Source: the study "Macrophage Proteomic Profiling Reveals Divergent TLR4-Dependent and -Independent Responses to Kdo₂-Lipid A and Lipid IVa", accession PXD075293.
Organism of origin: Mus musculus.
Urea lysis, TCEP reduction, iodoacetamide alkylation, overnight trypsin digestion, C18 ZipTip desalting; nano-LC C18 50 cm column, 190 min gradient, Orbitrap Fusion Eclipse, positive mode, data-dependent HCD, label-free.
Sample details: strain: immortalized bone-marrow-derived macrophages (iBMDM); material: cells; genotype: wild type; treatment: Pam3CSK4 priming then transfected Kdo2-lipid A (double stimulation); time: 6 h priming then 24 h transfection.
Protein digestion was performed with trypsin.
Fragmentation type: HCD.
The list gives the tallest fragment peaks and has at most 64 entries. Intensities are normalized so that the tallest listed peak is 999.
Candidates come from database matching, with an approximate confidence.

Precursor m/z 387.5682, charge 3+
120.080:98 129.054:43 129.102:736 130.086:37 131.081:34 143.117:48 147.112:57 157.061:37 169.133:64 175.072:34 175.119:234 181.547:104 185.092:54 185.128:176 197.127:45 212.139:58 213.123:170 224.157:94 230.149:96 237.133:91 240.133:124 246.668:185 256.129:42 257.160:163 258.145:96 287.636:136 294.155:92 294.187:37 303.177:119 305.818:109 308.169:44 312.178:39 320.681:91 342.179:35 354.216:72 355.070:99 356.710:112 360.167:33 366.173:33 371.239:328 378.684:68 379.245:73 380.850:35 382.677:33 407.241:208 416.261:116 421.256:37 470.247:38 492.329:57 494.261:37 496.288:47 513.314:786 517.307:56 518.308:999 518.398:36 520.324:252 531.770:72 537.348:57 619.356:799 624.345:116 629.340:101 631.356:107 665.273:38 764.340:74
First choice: VHGLLQPLQR
Confidence in the match: 99%
Modified residues: none
Theoretical neutral mass: 1159.6826 Da
Taxon: Mus musculus
Measured neutral mass: 1159.683 Da
Identified fragments: 175.119: y1, 303.177: y2, 416.261: y3, 513.314: y4, 257.160: y4++, 237.133: b2, 294.155: b3, 407.241: b4, 520.324: b5, 496.288: y4-NH3, 624.345: y5-NH3, 631.356: b6-NH3, 379.245: a4, 492.329: a5, 308.169: internal HGL, 421.256: internal HGLL